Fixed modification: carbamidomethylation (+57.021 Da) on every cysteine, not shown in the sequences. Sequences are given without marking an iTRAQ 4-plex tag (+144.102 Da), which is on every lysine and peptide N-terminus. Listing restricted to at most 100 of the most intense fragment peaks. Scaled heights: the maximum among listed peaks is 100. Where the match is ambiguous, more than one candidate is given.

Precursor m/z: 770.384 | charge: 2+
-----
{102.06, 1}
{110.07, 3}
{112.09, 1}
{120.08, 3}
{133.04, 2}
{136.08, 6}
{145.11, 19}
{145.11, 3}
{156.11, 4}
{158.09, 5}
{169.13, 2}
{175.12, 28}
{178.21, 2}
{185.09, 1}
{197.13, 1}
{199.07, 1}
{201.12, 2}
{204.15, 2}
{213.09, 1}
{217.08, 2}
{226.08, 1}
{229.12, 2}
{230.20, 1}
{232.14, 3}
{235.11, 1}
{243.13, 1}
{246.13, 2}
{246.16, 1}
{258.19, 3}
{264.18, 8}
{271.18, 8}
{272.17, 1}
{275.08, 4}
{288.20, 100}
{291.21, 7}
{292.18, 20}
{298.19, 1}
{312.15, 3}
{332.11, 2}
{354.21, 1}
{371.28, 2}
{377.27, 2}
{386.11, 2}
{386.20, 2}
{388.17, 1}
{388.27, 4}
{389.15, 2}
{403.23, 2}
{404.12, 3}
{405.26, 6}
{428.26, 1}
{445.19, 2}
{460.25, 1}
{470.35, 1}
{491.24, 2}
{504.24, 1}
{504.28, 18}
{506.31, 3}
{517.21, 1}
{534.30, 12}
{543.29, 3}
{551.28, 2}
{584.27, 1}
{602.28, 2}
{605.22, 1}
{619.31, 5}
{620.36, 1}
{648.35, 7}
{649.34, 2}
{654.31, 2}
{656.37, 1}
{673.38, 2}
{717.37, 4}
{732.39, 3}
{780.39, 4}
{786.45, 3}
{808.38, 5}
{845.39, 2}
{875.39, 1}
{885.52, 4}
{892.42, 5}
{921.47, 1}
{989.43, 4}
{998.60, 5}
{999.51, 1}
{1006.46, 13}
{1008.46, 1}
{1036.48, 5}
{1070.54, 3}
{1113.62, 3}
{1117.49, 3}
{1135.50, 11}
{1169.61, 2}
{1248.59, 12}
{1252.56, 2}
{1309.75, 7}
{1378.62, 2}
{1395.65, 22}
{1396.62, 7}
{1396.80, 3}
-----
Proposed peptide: FLENCLDTDLR - firm
Mods: only the fixed ones; Chemical formula: C63[13C]3H106N17[15N]O22S; Monoisotopic mass: 1538.7521 Da; Intensity explained: 70%; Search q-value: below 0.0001; Protein match: FAD-dependent oxidoreductase domain-containing protein 2 (Foxred2, Q3USW5); Order taken from the database: none
Ions assigned:
y2 288.20
y1 175.12
b1 292.18
intact tag 145.11
y4 504.28
y8 1006.46
y10 1248.59
b3 534.30
y9 1135.50
a1 264.18
y2-NH3 271.18
b4 648.35
b2 405.26
y1-NH3 158.09
b5 808.38
b7 1036.48
y7 892.42
y5 619.31
y8-NH3 989.43
int(NC) 275.08
a5 780.39
a3 506.31
imm F 120.08
y6 732.39
y9-H2O 1117.49
int(ENC) 404.12
int(LD-CO) 201.12
imm C(cam) 133.04
int(ENC-H2O) 386.11
y3 403.23
int(DTD) 332.11
a2 377.27
int(LD) 229.12
int(DT) 217.08
b9 1252.56
y5-NH3 602.28
int(LDTD) 445.19
int(CLD) 389.15
y3-NH3 386.20
int(DT-H2O) 199.07
b6 921.47
int(NCL) 388.17
imm R-NH3 112.09
int(LENC) 517.21
imm E 102.06
y7-NH3 875.39
a4 620.36
int(LE) 243.13

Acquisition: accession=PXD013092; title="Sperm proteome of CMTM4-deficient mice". The sample originates from Mus musculus. Conditions of this sample: material: sperm; itraq mix: Cmtm4 knockout and wild type. enzyme=trypsin. Spectra were acquired on Q Exactive.